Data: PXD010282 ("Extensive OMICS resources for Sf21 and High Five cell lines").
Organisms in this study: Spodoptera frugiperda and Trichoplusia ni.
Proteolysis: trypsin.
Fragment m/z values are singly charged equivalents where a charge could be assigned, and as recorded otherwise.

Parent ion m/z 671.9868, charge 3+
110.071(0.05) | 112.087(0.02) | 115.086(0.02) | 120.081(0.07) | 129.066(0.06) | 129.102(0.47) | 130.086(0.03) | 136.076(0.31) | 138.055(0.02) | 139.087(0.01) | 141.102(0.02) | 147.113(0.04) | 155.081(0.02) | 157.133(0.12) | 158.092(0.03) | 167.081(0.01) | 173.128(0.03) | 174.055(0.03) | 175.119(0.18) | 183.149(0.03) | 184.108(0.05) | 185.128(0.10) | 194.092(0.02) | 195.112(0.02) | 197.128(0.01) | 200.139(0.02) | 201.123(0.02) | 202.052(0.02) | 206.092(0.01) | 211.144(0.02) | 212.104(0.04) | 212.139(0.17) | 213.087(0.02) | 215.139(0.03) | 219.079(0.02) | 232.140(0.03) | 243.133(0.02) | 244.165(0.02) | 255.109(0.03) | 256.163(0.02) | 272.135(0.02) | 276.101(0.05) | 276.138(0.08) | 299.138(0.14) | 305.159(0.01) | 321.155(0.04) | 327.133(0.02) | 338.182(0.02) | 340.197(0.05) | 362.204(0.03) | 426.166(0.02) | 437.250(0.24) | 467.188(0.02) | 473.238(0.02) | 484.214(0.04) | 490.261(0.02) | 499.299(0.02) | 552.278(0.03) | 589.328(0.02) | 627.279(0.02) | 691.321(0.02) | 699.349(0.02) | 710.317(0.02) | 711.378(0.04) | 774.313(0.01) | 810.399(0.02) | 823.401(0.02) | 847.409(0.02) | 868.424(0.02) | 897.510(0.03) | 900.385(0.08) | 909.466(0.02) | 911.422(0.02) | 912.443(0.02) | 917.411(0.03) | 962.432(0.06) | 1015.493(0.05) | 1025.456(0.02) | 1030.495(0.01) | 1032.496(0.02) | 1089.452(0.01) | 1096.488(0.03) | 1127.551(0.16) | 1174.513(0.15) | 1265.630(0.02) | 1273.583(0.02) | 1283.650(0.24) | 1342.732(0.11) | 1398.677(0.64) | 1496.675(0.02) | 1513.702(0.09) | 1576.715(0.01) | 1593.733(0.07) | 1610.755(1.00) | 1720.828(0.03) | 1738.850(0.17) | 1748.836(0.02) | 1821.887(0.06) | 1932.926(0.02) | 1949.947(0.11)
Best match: GAM[+15.9949]KPDDRPLW[+31.9898]FDVYR
Chance of being right: 90%
Chemical formula: C90H132N24O27S | Calculated monoisotopic mass: 2012.9414 Da | Error: -1.4 ppm | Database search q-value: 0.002 | Protein match: Small ribosomal subunit protein mS23 (LOC118264727, A0A9R0EH93) | Position in protein: 23-38 | Organism: Spodoptera frugiperda | Order not shown by the fragments: G1-A2
Peak identities:
175.119: y1
338.182: y2
437.250: y3
552.278: y4
699.349: y5
917.411: y6
1030.495: y7
1127.551: y8
1283.650: y9
1398.677: y10
1513.702: y11
1610.755: y12
1738.850: y13
129.066: b2
276.101: b3
158.092: y1-NH3
321.155: y2-NH3
900.385: y6-NH3
1265.630: y9-H2O
1496.675: y11-NH3
1593.733: y12-NH3
1720.828: y13-H2O
1821.887: y14-CH4SO
212.104: b3-CH4SO
340.197: b4-CH4SO
823.401: b8-CH4SO
911.422: b15-H2O++
183.149: internal PL-CO
211.144: internal PL
213.087: internal PD
219.079: internal AM[+15.9949]
272.135: internal DR
276.138: internal M[+15.9949]K
484.214: internal PDDR
112.087: imm(R-NH3)
120.081: imm(F)
136.076: imm(Y)